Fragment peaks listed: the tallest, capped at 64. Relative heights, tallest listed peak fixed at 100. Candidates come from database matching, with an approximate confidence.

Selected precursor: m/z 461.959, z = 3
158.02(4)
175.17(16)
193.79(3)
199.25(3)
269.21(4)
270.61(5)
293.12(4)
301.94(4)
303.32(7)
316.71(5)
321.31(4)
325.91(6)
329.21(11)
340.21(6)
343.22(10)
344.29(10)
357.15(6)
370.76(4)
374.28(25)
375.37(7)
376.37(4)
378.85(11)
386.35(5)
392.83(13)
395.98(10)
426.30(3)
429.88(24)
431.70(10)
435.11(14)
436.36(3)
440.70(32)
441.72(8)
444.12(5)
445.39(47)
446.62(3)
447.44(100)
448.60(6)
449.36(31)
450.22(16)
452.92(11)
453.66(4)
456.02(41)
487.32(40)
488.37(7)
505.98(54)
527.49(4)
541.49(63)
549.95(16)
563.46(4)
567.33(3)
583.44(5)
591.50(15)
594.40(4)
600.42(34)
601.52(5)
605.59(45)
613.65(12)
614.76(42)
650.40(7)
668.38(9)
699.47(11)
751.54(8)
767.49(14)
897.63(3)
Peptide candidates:
#1 [TMT6plex]-RPTTVLLAQR | secure
Mods: a TMT 6/10/11-plex tag on the N-terminus; Monoisotopic mass: 1382.8561 Da; Intensity explained: 47%; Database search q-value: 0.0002; Protein's organism: Paratrimastix pyriformis; Observed mass: 1382.855 Da; Residues whose order the peaks leave open: P2-T4
Ion assignments:
175.17  y1
193.79  b1²⁺
303.32  y2
343.22  b4²⁺
374.28  y3
375.37  y3 isotope
386.35  b1
392.83  b5²⁺
449.36  b6²⁺
456.02  prec-H2O³⁺
487.32  y4
488.37  y4 isotope
505.98  b7²⁺
541.49  b8²⁺
567.33  b3-NH3
600.42  y5
601.52  y5 isotope
605.59  b9²⁺
668.38  b4-NH3
699.47  y6
767.49  b5-NH3
897.63  b6

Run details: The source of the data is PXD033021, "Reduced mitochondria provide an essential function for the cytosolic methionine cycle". The biological material was derived from Paratrimastix pyriformis. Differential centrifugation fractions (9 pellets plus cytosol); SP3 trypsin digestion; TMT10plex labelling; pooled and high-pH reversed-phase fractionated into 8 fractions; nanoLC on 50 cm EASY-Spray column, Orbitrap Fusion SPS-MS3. Sample conditions: material: cells; tmt channels: differential centrifugation subcellular fractions (LOPIT). The digest was prepared with trypsin. The measurements used Orbitrap Fusion as the mass spectrometer and CID for fragmentation. Fragment tolerance: 0.5 m/z.